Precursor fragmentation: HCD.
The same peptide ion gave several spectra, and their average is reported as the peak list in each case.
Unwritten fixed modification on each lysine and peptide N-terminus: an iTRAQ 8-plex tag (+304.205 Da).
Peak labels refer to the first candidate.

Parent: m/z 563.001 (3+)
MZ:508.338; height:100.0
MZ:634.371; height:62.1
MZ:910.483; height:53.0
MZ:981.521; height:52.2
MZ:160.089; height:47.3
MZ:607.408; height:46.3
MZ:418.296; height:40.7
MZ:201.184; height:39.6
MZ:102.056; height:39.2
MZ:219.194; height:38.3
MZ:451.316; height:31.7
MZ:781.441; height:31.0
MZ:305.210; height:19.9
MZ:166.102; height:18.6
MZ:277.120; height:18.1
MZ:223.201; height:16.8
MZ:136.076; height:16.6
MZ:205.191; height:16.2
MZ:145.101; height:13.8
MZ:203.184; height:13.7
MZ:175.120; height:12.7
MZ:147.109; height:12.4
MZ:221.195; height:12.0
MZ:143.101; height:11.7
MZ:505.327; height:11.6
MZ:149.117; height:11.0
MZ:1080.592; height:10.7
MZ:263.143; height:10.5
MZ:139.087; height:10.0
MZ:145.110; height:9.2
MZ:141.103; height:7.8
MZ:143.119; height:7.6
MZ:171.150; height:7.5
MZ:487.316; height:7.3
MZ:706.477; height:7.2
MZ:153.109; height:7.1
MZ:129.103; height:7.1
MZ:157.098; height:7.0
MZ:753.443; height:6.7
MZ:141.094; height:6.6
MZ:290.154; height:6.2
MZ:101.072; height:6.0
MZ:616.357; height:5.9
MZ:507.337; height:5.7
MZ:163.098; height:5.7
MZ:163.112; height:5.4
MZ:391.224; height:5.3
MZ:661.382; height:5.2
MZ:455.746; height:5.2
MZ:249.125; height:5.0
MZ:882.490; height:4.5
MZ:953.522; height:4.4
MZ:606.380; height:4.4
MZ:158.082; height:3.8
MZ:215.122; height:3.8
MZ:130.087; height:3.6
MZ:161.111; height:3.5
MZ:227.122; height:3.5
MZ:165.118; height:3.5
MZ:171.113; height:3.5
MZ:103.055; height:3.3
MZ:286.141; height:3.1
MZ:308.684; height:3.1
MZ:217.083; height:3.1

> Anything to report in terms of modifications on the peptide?
No, there is none to report.

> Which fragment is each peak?
451.316  y1 +K
508.338  y2 +G
607.408  y3 +V
706.477  y4 +V
418.296  b1 +L
505.327  b2 +S
634.371  b3 +E
781.441  b4 +F
910.483  b5 +E
981.521  b6 +A
1080.592  b7 +V
487.316  b2-H2O
616.357  b3-H2O
606.380  a3
753.443  a4
882.490  a5
953.522  a6
129.103  VG-CO internal
143.119  AV-CO internal
157.098  VG internal
171.113  AV internal
217.083  SE internal
249.125  EF-CO internal
277.120  EF internal
102.056  E immonium
305.210  whole tag

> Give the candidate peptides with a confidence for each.
LSEFEAVVGK
Certainty: 0.99

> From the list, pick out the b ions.
b1, b2, b3, b4, b5, b6 and b7.

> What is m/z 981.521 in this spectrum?
The peak at m/z 981.521 is the ion b6, which here means the first 6 residues (LSEFEA), charge 1+.

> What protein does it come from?
Bifunctional protein HldE (hldE, P76658), residues 196 to 205.

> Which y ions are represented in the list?
y1, y2, y3 and y4.